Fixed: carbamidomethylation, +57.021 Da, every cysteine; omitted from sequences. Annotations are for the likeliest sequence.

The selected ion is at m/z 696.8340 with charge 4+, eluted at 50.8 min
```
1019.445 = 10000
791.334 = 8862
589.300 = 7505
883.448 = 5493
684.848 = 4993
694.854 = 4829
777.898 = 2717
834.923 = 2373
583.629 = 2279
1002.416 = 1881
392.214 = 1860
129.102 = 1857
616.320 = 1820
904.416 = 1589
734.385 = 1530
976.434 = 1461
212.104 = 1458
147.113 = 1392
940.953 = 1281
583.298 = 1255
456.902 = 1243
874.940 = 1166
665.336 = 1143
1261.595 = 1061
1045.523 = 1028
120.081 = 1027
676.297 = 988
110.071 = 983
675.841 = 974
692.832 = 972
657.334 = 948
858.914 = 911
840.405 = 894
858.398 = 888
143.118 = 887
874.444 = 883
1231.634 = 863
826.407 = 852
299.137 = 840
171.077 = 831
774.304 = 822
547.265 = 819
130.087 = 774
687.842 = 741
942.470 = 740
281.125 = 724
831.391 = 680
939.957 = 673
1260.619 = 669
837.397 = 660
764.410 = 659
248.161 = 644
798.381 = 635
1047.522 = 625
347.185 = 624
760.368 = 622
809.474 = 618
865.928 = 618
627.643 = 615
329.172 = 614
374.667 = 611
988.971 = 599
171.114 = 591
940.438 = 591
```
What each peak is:
* 147.113 = y1 +K
* 248.161 = y2 +T
* 392.214 = y4 +GS
* 1045.523 = y10
* 1231.634 = y12 +SV
* 616.320 = y12²⁺
* 684.848 = y13²⁺ +H
* 456.902 = y13³⁺
* 734.385 = y14²⁺ +V
* 777.898 = y15²⁺ +S
* 834.923 = y16²⁺ +N
* 883.448 = y17²⁺ +P
* 589.300 = y17³⁺
* 940.953 = y18²⁺ +D
* 627.643 = y18³⁺
* 665.336 = y19³⁺ +I
* 347.185 = b2 +(+43.01)-FR
* 547.265 = b4 +AE
* 791.334 = b6 +ED
* 904.416 = b7 +I
* 1019.445 = b8 +D
* 798.381 = b21³⁺
* 129.102 = y1-H2O
* 130.087 = y1-NH3
* 675.841 = y13-H2O²⁺
* 826.407 = y16-NH3²⁺
* 874.444 = y17-H2O²⁺
* 874.940 = y17-NH3²⁺
* 329.172 = b2-H2O
* 774.304 = b6-NH3
* 1002.416 = b8-NH3
* 212.104 = internal PN
* 281.125 = internal PNS-H2O
* 299.137 = internal PNS
* 110.071 = imm. H
* 120.081 = imm. F
Matches:
1) (+43.01)-FRAEEDIDPNSVHSVPRGDLDGSTK (70%)
2) something else (30%)
Precursor neutral mass: 2783.307 Da

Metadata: The sample was obtained from Mus musculus. The sample: material: extracellular matrix deposited by neonatal dermal fibroblasts; genotype: wild type; extract: decellularized matrix, urea solubilized, deglycosylated, Lys-C/trypsin digest. Proteolysis was carried out with trypsin. Data acquired on LTQ Orbitrap Velos.